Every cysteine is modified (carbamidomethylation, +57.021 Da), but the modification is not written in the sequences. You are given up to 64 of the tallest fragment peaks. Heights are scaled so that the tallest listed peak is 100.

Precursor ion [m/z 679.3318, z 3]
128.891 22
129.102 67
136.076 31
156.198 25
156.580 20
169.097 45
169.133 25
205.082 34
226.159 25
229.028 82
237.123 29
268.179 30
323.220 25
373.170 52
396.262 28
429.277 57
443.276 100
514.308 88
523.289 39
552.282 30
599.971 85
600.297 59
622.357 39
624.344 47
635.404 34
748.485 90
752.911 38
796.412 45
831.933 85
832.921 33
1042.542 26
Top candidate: KRPPGVLHCTTKFCDYG (0.90)
Elemental formula: C89H138N26O25S2
Calculated mass: 2034.9768 Da
Precursor mass error: -1.6 ppm
Backbone bonds with an ion: 5 of 16
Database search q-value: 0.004
Neutral mass: 2034.974 Da
Residues the ladder does not order: K1-V6, K12-G17
Annotated peaks:
| m/z | ion |
|---|---|
| 136.076 | imm Y |
| 268.179 | b2-NH3+ |
| 443.276 | b8++ |
| 523.289 | b9++ |
| 624.344 | b11++ |
| 635.404 | b6+ |
| 748.485 | b7+ |
| 752.911 | b13-H2O++ |
| 832.921 | b14-H2O++ |

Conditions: Material from Homo sapiens was analysed. Sample details: material: frontal cortex; clinical group: Alzheimer's disease. Digestion protease: Lys-N. Data were collected with HCD fragmentation on Orbitrap Eclipse.